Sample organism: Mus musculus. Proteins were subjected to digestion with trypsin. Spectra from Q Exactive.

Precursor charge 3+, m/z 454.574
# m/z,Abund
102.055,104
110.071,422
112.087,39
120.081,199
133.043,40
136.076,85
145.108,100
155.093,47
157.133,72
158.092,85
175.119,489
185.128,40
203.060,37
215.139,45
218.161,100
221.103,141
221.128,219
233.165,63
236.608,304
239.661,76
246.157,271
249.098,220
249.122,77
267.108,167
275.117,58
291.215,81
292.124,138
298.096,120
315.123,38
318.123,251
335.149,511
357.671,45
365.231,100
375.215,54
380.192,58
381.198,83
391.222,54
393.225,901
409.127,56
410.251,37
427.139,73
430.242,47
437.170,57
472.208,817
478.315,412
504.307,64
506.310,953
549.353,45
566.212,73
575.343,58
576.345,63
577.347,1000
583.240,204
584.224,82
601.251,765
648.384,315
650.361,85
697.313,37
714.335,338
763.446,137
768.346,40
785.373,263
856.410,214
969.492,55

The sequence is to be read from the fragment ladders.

A neutral mass of 1360.700 Da follows from the precursor at m/z 454.574 with charge 3+.

y series, read from the C-terminus, beginning at water plus a proton (19.018):
y1 175.119: +156.101 = R
y2 335.149: +160.030 = C(+57.02)
y3 472.208: +137.059 = H
y4 601.251: +129.043 = E
y5 714.335: +113.084 = L/I
y6 785.373: +71.038 = A
y7 856.410: +71.037 = A
y8 969.492: +113.082 = L/I
The whole peptide (MH+) lies 392.22 above the last y ion, matching perhaps F + T, after taking off the terminal +144.10 (order unknown)

The b ions, taken from the N-terminus, build up from a proton (1.007):
b1 246.157: +245.150 = T with the terminal +144.10
b2 393.225: +147.068 = F
b3 506.310: +113.085 = L/I
b4 577.347: +71.037 = A
b5 648.384: +71.037 = A

The match is the peptide (itraq4)-TFIAALEHC(cam)R. Its calculated mass is 1360.704 Da. These steps cannot tell L from I.

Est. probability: 99%
Ion assignments: 175.12 -> y1 | 335.15 -> y2 | 472.21 -> y3 | 236.61 -> y3²⁺ | 601.25 -> y4 | 714.34 -> y5 | 357.67 -> y5²⁺ | 785.37 -> y6 | 856.41 -> y7 | 969.49 -> y8 | 246.16 -> b1 | 393.23 -> b2 | 506.31 -> b3 | 577.35 -> b4 | 648.38 -> b5 | 158.09 -> y1-NH3 | 318.12 -> y2-NH3 | 583.24 -> y4-H2O | 584.22 -> y4-NH3 | 292.12 -> y4-H2O²⁺ | 697.31 -> y5-NH3 | 768.35 -> y6-NH3 | 375.22 -> b2-H2O | 218.16 -> a1 | 365.23 -> a2 | 478.32 -> a3 | 549.35 -> a4 | 157.13 -> int(IA-CO) | 185.13 -> int(IA) | 249.10 -> int(EH-H2O) | 267.11 -> int(EH) | 298.10 -> int(HC(cam)) | 380.19 -> int(LEH) | 409.13 -> int(EHC(cam)-H2O) | 427.14 -> int(EHC(cam)) | 102.06 -> immonium E | 110.07 -> immonium H | 112.09 -> immonium R-NH3 | 120.08 -> immonium F | 133.04 -> immonium C(cam) | 145.11 -> cleaved tag